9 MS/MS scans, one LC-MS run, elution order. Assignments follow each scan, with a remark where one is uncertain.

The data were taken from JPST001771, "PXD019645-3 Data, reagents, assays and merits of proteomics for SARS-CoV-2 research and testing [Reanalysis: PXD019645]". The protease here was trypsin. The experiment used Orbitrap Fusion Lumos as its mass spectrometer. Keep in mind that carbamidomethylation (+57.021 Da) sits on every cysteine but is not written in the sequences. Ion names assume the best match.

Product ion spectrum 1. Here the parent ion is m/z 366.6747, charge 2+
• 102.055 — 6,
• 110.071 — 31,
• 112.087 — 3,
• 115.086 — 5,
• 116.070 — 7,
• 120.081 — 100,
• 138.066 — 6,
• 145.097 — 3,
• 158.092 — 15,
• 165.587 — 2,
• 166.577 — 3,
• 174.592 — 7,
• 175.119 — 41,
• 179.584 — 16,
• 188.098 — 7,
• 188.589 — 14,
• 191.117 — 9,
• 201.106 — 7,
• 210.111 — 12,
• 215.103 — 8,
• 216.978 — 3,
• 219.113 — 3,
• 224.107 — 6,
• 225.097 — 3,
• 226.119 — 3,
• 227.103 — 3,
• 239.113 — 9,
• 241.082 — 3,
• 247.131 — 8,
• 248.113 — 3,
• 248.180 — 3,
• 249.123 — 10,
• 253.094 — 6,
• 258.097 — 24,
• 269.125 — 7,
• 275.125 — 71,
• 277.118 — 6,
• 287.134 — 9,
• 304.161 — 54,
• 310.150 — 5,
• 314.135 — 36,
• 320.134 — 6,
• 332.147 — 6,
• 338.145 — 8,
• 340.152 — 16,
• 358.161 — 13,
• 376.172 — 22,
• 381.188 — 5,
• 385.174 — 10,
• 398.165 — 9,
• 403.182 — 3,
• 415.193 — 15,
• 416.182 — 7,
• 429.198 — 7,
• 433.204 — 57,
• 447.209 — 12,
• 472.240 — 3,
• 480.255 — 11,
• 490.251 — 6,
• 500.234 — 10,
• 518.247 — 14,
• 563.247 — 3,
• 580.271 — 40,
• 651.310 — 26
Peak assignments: nothing assigned
Candidates, best first: no peptide assigned
Part of the spectrum fits: HHTAAFEER (3+), giving y1 175.119, b2 275.125, y2 304.161, b3 376.172, y3 433.204, b4 447.209, b5 518.247, y4 580.271, y5 651.310

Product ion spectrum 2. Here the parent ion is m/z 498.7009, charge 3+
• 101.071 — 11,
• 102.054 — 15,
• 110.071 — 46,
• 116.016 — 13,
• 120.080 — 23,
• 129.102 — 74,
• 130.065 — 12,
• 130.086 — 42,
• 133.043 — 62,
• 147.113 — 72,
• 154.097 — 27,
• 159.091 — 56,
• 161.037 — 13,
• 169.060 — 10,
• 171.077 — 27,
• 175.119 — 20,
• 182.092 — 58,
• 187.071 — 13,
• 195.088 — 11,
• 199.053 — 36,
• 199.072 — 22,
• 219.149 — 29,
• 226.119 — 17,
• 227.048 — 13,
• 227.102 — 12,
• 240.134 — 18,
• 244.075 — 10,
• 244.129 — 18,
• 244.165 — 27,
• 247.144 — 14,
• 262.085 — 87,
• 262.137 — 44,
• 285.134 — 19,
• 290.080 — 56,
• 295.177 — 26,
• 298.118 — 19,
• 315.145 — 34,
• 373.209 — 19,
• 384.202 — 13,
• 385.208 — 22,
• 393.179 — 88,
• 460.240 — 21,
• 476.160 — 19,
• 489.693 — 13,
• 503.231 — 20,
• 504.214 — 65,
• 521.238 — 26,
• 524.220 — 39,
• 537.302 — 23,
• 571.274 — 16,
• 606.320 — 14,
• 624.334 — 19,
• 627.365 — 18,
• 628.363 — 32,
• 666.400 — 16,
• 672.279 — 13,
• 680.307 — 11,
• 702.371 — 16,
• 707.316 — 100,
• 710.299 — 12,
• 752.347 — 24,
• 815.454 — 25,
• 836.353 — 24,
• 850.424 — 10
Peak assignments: nothing assigned
Candidates, best first: none found

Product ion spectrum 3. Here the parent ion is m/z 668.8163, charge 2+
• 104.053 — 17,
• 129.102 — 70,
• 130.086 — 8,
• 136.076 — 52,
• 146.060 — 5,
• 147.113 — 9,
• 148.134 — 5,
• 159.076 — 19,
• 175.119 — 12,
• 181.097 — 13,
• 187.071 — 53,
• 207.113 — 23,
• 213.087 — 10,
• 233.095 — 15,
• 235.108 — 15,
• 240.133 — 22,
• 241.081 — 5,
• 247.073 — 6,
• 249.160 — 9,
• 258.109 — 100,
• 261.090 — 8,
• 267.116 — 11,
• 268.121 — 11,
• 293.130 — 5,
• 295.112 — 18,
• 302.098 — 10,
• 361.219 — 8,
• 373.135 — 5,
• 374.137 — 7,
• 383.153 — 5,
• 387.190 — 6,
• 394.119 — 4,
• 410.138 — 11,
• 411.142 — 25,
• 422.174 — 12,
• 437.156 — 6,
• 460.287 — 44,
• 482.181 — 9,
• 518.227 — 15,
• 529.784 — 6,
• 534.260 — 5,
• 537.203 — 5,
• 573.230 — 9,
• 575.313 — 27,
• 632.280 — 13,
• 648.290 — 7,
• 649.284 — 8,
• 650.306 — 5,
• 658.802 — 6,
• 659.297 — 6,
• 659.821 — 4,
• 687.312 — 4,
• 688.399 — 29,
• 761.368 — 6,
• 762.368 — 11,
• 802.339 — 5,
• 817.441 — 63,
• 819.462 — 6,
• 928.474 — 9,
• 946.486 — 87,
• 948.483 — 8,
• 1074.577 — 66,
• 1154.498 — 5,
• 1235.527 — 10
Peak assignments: nothing assigned
Candidates, best first: none found

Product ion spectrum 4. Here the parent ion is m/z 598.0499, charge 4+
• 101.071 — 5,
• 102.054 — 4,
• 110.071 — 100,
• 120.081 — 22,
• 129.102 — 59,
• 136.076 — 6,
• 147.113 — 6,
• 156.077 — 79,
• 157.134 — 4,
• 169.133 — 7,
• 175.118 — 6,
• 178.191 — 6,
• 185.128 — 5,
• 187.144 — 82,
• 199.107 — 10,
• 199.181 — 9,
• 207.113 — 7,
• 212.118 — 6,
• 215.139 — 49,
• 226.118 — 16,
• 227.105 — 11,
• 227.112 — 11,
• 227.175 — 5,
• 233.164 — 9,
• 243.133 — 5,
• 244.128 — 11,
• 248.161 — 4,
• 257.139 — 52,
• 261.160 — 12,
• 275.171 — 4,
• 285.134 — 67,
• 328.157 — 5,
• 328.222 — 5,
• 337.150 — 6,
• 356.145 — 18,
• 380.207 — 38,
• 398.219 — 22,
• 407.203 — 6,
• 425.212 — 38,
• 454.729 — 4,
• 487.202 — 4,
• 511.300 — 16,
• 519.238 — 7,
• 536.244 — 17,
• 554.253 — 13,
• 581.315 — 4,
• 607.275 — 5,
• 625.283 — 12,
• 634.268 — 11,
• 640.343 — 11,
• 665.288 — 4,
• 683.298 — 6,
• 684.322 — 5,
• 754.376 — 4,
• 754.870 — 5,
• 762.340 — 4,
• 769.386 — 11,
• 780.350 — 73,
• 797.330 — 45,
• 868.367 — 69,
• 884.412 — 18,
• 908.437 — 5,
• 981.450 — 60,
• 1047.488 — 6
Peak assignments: nothing assigned
Candidates, best first: no reliable match

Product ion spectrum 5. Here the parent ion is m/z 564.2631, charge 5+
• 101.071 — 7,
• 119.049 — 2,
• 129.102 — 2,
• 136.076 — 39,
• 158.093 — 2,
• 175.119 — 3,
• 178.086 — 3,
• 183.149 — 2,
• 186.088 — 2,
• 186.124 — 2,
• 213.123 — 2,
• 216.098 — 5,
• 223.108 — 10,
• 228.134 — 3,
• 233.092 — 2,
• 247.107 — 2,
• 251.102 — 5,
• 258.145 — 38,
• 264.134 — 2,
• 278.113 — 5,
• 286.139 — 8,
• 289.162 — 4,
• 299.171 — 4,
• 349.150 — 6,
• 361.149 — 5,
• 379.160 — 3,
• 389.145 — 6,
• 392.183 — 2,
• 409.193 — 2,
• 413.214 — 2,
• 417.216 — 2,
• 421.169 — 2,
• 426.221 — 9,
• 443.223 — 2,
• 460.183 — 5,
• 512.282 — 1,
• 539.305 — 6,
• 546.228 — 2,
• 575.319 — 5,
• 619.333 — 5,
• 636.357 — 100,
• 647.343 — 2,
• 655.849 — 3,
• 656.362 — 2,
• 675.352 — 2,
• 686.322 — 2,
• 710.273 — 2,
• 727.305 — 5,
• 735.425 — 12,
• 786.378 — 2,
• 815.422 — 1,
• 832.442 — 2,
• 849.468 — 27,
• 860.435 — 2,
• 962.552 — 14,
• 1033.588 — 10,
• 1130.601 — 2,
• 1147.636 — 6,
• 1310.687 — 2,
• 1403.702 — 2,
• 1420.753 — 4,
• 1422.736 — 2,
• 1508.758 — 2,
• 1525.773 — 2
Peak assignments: nothing assigned
Candidates, best first: not identified

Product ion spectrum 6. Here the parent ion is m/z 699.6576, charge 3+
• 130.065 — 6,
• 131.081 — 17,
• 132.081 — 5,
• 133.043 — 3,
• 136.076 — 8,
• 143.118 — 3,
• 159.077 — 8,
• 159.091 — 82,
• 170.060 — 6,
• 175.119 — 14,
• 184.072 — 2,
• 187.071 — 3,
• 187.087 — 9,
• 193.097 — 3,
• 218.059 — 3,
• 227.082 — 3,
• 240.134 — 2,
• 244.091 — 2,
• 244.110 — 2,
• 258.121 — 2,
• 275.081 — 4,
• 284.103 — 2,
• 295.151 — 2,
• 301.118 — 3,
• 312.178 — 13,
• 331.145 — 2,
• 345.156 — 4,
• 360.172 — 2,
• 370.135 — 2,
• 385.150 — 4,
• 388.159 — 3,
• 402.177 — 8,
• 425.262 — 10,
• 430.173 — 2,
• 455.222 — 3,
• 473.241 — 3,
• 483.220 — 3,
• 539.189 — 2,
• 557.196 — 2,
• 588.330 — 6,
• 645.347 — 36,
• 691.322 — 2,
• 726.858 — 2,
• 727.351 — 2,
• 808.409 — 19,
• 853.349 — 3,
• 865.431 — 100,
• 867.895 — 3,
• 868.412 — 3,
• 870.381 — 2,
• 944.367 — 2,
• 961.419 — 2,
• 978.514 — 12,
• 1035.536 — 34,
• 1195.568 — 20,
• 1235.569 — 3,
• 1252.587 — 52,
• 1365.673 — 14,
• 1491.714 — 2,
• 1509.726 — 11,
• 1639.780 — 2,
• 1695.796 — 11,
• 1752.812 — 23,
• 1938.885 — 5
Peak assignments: nothing assigned
Candidates, best first: not identified

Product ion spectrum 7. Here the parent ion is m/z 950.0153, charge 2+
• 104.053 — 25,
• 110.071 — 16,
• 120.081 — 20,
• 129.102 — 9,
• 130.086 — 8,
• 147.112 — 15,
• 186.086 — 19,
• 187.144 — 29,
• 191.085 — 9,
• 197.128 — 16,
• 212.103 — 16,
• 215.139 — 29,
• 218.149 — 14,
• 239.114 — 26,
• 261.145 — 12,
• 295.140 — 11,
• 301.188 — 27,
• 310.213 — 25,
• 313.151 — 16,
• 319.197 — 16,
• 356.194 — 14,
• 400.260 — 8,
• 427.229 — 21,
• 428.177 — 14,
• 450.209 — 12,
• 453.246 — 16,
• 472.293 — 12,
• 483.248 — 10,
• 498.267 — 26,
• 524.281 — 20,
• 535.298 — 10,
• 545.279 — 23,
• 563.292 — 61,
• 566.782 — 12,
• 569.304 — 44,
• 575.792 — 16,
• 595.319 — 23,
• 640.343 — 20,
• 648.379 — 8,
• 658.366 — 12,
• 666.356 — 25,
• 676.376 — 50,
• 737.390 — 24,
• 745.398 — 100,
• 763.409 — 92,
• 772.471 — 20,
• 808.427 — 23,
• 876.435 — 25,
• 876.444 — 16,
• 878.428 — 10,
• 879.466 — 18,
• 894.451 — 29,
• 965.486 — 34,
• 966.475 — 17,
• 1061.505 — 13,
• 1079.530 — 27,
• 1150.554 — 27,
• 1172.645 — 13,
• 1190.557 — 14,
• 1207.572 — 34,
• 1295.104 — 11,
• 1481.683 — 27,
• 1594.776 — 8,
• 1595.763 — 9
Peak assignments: nothing assigned
Candidates, best first: not identified

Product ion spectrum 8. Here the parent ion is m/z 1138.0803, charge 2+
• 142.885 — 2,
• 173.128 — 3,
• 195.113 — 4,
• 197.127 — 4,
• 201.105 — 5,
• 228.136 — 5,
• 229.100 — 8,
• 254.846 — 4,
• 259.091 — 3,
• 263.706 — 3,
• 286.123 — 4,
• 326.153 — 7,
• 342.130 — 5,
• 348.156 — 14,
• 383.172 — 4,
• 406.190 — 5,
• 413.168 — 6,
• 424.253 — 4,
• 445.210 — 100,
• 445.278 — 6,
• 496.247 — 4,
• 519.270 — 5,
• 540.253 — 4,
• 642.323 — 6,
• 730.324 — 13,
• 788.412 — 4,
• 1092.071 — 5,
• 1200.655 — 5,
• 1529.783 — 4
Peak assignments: nothing assigned
Candidates, best first: unknown

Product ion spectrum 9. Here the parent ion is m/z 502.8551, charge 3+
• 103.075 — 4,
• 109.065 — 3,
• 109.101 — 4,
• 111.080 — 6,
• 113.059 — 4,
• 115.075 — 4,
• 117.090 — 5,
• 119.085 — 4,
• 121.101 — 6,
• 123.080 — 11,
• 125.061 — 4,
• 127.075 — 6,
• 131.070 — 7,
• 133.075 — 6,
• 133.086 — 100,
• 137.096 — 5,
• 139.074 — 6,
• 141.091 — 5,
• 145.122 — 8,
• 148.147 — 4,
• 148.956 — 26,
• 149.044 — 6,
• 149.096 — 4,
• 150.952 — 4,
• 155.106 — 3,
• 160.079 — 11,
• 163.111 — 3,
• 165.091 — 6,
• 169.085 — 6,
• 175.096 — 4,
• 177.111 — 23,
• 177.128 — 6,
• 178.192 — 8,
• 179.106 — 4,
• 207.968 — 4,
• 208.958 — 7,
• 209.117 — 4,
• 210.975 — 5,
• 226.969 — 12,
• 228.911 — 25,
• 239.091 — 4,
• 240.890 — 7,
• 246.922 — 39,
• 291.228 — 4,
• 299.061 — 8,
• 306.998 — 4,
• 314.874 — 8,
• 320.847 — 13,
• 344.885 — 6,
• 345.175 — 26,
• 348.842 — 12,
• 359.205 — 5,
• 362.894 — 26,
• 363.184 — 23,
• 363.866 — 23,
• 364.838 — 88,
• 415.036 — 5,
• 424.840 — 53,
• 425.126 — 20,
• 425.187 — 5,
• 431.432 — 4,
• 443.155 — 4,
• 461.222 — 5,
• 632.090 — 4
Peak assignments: nothing assigned
Candidates, best first: no reliable match